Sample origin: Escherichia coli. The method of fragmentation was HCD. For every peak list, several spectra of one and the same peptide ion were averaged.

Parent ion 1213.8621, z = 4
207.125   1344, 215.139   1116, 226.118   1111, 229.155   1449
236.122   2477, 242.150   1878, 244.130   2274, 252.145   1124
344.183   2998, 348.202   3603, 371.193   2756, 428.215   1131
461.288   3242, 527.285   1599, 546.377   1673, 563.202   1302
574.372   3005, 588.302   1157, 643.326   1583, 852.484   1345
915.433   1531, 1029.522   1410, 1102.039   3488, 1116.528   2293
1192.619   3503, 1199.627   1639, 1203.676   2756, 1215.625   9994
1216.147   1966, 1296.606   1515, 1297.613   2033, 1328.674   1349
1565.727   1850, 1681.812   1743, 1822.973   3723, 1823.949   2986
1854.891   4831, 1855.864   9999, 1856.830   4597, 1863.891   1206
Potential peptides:
  IDEDFATVLVEEGFSTLEELAYVPMKELLEIEGLDEPTVEALR | about even, 60%
Fragment ions: 1029.522: y9 | 1199.627: y11 | 1328.674: y12 | 1565.727: b14